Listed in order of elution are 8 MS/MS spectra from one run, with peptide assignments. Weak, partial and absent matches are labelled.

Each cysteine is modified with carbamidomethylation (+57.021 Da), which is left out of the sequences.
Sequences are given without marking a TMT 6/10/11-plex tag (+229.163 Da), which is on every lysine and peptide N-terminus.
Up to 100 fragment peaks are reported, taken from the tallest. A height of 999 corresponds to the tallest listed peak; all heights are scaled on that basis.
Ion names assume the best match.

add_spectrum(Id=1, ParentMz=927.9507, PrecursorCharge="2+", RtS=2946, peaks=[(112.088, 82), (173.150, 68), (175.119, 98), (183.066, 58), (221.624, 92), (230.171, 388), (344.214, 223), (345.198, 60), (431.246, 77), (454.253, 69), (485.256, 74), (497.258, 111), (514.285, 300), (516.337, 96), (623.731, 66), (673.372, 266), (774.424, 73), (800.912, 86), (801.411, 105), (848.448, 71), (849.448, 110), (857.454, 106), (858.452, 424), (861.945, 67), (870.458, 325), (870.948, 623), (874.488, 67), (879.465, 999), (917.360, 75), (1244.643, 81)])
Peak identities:
y(1) +R 175.119
b(1) +N 344.214
b(2) +S 431.246
b(4) +LE 673.372
b(5) +T 774.424
y(5)-H3PO4 514.285
a(3) 516.337
imm(R-NH3) 112.088
cleaved tag 230.171
First choice: NSLETVGTPDS(ph)GRGR (strong)
Elemental formula: C69[13C]4H125N23[15N]O30P | Mass error: +1.8 ppm | From protein: Synaptotagmin-7 (Syt7, Q9R0N7)

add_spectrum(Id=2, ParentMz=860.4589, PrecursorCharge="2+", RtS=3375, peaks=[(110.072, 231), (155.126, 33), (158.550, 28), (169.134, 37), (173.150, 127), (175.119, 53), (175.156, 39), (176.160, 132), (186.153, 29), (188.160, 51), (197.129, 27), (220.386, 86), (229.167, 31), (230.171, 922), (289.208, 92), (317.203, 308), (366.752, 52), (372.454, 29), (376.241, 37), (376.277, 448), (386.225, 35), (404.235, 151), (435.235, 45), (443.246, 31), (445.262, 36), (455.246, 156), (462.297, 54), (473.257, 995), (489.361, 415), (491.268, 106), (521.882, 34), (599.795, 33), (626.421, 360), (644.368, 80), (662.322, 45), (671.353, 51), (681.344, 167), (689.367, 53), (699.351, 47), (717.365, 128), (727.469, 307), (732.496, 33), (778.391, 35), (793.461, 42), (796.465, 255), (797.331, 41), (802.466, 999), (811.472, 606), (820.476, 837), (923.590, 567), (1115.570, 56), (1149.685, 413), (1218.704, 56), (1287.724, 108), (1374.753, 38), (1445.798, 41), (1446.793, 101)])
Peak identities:
y(1) +K 376.277
y(2) +L 489.361
y(3) +H 626.421
y(4) +T 727.469
y(6) +PV 923.590
y(6)++ 462.297
y(8) +PE 1149.685
b(1) +S 317.203
b(2) +S 404.235
b(5) +S(ph)PE 797.331
y(9)-H3PO4 1218.704
b(2)-H2O 386.225
b(3)-H3PO4 473.257
b(5)-H3PO4 699.351
a(1) 289.208
a(2) 376.241
precursor-H3PO4++ 811.472
internal-PV-CO 169.134
internal-PV 197.129
internal-PVTH 435.235
imm(H) 110.072
cleaved tag 230.171
First choice: SSS(ph)PEPVTHLK (very strong)
Elemental formula: C67[13C]8H125N16[15N]2O25P | Mass error: +1.3 ppm | From protein: Rho GTPase-activating protein 1 (Arhgap1, Q5FWK3)

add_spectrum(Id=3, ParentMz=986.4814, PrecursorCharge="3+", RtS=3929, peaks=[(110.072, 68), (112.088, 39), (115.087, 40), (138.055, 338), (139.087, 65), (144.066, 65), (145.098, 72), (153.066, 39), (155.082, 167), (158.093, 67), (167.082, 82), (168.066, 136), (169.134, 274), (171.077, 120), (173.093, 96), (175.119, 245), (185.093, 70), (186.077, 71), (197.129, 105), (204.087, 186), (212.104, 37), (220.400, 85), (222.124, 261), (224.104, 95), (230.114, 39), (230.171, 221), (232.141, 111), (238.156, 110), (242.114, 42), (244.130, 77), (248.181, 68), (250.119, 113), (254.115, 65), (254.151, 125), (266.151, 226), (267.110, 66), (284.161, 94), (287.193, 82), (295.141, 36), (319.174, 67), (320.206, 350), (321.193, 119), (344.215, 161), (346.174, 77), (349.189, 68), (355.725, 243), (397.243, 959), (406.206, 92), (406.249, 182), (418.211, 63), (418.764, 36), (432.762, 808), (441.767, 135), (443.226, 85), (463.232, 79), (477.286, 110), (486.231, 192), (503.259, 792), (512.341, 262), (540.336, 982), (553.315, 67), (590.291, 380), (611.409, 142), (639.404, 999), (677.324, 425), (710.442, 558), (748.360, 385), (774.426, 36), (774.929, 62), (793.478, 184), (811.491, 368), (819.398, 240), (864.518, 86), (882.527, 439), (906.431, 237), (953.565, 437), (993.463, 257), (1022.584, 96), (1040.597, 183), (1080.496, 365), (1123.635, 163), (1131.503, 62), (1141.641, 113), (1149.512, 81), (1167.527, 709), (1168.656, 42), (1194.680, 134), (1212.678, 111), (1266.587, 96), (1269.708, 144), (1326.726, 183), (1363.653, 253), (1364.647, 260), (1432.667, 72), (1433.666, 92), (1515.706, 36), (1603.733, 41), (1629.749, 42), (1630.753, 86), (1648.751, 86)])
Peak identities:
y(1) +R 175.119
y(2) +G 232.141
y(3) +S 319.174
y(4) +S 406.206
y(5) +P 503.259
y(6) +S 590.291
y(7) +S 677.324
y(8) +A 748.360
y(9) +A 819.398
y(10) +S 906.431
y(11) +S 993.463
y(12) +S 1080.496
y(13) +S 1167.527
y(14) +V 1266.587
y(15) +P 1363.653
b(1) +G 287.193
b(2) +G 344.215
b(4) +PV 540.336
b(5) +V 639.404
b(6) +A 710.442
b(7) +T 811.491
b(8) +A 882.527
b(9) +A 953.565
b(10) +S 1040.597
b(11) +T 1141.641
b(12) +A 1212.678
b(13) +G 1269.708
b(14) +G 1326.726
y(1)-NH3 158.093
y(5)-NH3 486.231
y(13)-H2O 1149.512
y(16)-H3PO4 1432.667
b(7)-H2O 793.478
b(8)-H2O 864.518
b(10)-H2O 1022.584
b(11)-H2O 1123.635
b(12)-H2O 1194.680
a(4) 512.341
a(5) 611.409
internal-AT-CO 145.098
internal-GP 155.082
internal-SP-H2O 167.082
internal-PV-CO 169.134
internal-AT 173.093
internal-SP 185.093
internal-PV 197.129
internal-AAS-H2O 212.104
internal-AAS 230.114
internal-ATA 244.130
internal-GPV 254.151
internal-PVS-H2O 266.151
internal-PVS 284.161
imm(R-NH3) 112.088
cleaved tag 230.171
y(15) isotope 1364.647
y(16)-H3PO4 isotope 1433.666
First choice: GGPVVATAASTAGGTS(ph)PVSSSSAASSPSSGR (strong)
Elemental formula: C114[13C]4H199N35[15N]O50P | Mass error: +8.3 ppm

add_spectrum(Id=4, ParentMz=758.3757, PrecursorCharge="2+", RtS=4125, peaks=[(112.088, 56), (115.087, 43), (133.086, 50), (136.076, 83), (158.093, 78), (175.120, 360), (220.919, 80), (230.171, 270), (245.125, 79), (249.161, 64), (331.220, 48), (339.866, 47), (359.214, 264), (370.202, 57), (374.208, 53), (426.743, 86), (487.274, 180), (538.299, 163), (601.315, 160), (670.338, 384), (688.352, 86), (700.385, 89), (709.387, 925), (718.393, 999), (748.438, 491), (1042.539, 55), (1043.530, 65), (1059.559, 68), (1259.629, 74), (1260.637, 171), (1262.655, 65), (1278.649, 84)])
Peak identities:
y(1) +R 175.120
y(4) +YIS 538.299
y(6) +PI 748.438
b(1) +E 359.214
b(2) +Q 487.274
b(3) +N 601.315
y(1)-NH3 158.093
y(2)-NH3 245.125
y(9)-H3PO4 1059.559
b(4)-H3PO4 670.338
b(7)-H3PO4 1043.530
a(1) 331.220
precursor-H3PO4++ 709.387
internal-PIY 374.208
imm(R-NH3) 112.088
imm(Y) 136.076
cleaved tag 230.171
First choice: EQNS(ph)PIYISR (very strong)
Elemental formula: C60[13C]4H104N16[15N]O23P | Mass error: +2.3 ppm

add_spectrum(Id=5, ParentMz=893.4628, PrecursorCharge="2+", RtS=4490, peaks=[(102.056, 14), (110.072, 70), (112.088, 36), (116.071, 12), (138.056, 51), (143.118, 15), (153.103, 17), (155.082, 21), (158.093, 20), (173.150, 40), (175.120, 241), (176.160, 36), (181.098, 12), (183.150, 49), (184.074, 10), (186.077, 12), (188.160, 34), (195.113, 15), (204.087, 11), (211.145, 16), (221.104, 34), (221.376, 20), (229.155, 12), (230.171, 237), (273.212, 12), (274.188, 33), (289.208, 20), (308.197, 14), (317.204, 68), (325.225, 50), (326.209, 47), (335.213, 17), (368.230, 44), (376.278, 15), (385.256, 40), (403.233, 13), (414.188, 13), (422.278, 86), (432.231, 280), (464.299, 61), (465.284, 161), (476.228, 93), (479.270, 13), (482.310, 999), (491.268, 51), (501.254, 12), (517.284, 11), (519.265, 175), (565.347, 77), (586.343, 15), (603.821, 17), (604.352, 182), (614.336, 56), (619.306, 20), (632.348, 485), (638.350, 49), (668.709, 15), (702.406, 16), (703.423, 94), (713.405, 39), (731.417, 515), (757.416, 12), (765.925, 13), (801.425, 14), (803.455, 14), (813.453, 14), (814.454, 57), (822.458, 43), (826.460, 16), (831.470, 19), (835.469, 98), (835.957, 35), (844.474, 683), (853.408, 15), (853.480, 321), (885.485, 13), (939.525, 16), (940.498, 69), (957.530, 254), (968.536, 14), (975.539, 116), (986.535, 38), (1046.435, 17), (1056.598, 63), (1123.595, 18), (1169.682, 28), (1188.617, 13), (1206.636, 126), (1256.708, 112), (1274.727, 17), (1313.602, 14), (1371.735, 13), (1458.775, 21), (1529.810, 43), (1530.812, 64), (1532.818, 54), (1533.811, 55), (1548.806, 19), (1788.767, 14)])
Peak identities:
y(1) +R 175.120
y(3) +PI 385.256
y(4) +P 482.310
b(1) +S 317.204
b(2) +D 432.231
b(3) +S 519.265
b(4) +L 632.348
b(5) +V 731.417
b(7) +PG 885.485
b(8) +T 986.535
b(9) +H 1123.595
y(1)-NH3 158.093
y(3)-NH3 368.230
y(4)-H2O 464.299
y(4)-NH3 465.284
y(5)-H3PO4 565.347
y(6)-H3PO4 702.406
y(7)-H3PO4 803.455
y(9)-H3PO4 957.530
y(9)-H3PO4++ 479.270
y(10)-H3PO4 1056.598
y(11)-H3PO4 1169.682
y(12)-H3PO4 1256.708
y(13)-H3PO4 1371.735
b(3)-H2O 501.254
b(4)-H2O 614.336
b(5)-H2O 713.405
b(8)-H2O 968.536
b(10)-H3PO4 1206.636
b(10)-H3PO4++ 603.821
b(13)-H3PO4++ 757.416
a(1) 289.208
a(3) 491.268
a(4) 604.352
a(5) 703.423
precursor-H3PO4++ 844.474
internal-PG 155.082
internal-PI-CO 183.150
internal-PP 195.113
internal-PI 211.145
internal-PPI 308.197
imm(H) 110.072
imm(R-NH3) 112.088
cleaved tag 230.171
First choice: SDSLVPGTHT(ph)PPIR (very strong)
Elemental formula: C72[13C]4H126N20[15N]O26P | Mass error: +4.8 ppm | From protein: Phosphatase and actin regulator 1 (Phactr1, Q2M3X8)

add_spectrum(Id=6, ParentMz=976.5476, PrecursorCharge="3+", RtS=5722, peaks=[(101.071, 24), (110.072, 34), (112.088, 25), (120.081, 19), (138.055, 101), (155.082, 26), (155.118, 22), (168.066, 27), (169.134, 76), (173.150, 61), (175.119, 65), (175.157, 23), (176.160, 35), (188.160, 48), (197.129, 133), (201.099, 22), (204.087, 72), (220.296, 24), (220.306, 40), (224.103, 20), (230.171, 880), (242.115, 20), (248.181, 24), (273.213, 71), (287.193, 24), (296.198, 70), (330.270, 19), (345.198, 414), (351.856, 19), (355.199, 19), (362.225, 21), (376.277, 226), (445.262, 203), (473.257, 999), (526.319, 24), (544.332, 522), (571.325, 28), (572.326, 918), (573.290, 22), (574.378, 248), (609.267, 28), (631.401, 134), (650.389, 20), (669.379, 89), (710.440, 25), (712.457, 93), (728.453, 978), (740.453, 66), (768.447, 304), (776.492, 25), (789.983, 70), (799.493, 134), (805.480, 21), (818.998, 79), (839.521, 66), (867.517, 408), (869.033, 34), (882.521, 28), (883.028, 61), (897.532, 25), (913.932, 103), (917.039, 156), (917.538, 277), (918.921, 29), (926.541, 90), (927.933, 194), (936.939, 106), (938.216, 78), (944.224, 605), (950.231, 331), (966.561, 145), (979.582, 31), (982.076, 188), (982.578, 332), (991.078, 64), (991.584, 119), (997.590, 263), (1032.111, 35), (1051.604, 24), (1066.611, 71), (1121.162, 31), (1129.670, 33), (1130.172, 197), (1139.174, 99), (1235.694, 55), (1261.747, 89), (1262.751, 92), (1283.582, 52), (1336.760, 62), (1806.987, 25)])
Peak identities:
y(1) +K 376.277
y(3) +PT 574.378
y(4) +G 631.401
y(5) +P 728.453
y(6) +A 799.493
y(8) +PT 997.590
b(1) +D 345.198
b(2) +Q 473.257
b(3) +V 572.326
b(4) +P 669.379
b(5) +V 768.447
b(6) +V 867.517
b(11)++ 789.983
b(13)++ +GQ 882.521
y(5)-H2O 710.440
y(8)-H2O 979.582
y(9)-H3PO4 1066.611
y(16)-H3PO4++ 982.076
y(19)-H3PO4++ 1129.670
b(14)-H3PO4++ 917.039
b(17)-H3PO4++ 1051.604
a(2) 445.262
a(3) 544.332
a(5) 740.453
a(6) 839.521
internal-PG 155.082
internal-VP-CO 169.134
internal-VP 197.129
internal-PGS-H2O 224.103
internal-PGS 242.115
internal-VPV 296.198
internal-PGSL 355.199
internal-PGSLK 712.457
imm(Q) 101.071
cleaved tag 230.171
b(14)-H3PO4++ isotope 917.538
y(16)-H3PO4++ isotope 982.578
First choice: DQVPVVPGSLKGQS(ph)PTAPGPTK (very strong)
Elemental formula: C119[13C]12H219N29[15N]3O40P | Mass error: +2.5 ppm | From protein: Microtubule-associated protein 6 (Map6, Q7TSJ2)

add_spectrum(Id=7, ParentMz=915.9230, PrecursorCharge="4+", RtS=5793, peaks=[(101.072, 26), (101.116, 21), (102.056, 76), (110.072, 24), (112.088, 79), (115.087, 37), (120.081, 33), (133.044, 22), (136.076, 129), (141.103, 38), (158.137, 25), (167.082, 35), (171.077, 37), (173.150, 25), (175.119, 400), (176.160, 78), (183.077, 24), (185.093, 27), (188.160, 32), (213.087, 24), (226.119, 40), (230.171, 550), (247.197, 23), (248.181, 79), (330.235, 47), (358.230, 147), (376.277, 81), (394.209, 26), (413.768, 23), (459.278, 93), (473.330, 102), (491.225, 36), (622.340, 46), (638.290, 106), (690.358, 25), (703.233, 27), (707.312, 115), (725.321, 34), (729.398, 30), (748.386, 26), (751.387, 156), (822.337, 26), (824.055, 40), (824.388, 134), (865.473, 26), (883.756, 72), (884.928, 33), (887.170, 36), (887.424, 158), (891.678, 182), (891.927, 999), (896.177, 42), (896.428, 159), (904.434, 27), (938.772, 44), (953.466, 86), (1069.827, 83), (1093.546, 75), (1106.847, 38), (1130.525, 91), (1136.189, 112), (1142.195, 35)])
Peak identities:
y(1) +R 175.119
y(5) 491.225
y(6) +F 638.290
b(1) +Q 358.230
b(2) +T 459.278
b(3) +Y 622.340
b(4) +E 751.387
b(7) +LND 1093.546
b(13)++ 904.434
y(7)-H3PO4 707.312
y(8)-H3PO4 822.337
y(11)-H3PO4++ 690.358
a(1) 330.235
imm(Q) 101.072
imm(E) 102.056
imm(R-NH3) 112.088
imm(F) 120.081
imm(C(cam)) 133.044
imm(Y) 136.076
cleaved tag 230.171
First choice: QTYELNDLNRDSESCESLKDS(ph)FGSGDR (weak); or QTYELNDLNRDSESCES(ph)LKDSFGSGDR (very weak); or QTYELNDLNRDS(ph)ESCESLKDSFGSGDR (very weak)
From protein: Phospholipid phosphatase-related protein type 4 (Plppr4, Q7TME0)

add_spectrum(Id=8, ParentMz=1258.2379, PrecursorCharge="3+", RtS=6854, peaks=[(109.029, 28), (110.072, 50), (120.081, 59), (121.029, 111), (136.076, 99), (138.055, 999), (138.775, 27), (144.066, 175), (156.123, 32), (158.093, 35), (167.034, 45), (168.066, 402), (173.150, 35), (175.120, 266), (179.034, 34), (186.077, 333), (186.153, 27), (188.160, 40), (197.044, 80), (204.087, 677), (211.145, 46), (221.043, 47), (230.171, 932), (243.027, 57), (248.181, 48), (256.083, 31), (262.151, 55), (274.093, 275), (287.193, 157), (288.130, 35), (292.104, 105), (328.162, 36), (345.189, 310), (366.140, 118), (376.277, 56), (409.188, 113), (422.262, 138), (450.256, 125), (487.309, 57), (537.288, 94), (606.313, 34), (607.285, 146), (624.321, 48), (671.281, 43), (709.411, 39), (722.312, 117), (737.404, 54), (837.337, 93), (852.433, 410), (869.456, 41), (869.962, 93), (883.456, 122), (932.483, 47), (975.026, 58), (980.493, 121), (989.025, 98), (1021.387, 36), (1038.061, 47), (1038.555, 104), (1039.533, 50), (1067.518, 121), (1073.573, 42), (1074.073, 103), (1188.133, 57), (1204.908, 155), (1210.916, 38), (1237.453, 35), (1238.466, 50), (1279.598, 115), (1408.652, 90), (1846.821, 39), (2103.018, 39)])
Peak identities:
y(1) +R 175.120
y(2) +S 262.151
y(3) +M(ox) 409.188
y(5) +FD 671.281
b(1) +G 287.193
b(2) +Y 450.256
b(3) +S 537.288
b(4) +S 624.321
b(5) +L 737.404
b(6) +D 852.433
b(7) +Q 980.493
b(8) +S 1067.518
b(10) +PD 1279.598
b(11) +E 1408.652
b(12)++ +K 883.456
b(15)++ +PLV 1038.061
b(16)++ +A 1073.573
y(1)-NH3 158.093
y(3)-CH4SO 345.189
y(5)-CH4SO 607.285
y(6)-CH4SO 722.312
y(7)-CH4SO 837.337
b(4)-H2O 606.313
a(2) 422.262
a(5) 709.411
a(8) 1039.533
imm(F) 120.081
imm(Y) 136.076
cleaved tag 230.171
b(15)++ isotope 1038.555
b(16)++ isotope 1074.073
First choice: GYSSLDQSPDEKPLVALDTDS(ph)DDDFDM(ox)SR (weak); or GYSSLDQSPDEKPLVALDT(ph)DSDDDFDM(ox)SR (weak)
From protein: Protein FAM219A (Fam219a, Q9D772)

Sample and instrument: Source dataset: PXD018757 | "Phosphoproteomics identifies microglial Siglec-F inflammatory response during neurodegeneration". The sample material stems from Mus musculus. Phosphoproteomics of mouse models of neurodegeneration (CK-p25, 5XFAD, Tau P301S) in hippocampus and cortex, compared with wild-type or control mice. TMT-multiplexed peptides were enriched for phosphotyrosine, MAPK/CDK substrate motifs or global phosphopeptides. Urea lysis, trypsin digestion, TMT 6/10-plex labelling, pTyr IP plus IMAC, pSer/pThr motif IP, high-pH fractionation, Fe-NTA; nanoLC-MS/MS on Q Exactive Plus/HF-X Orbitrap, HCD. Experimental condition: method: TMT labelled, phosphopeptide enrichment, LC-MS/MS. Protease: trypsin. Fragmentation used: HCD.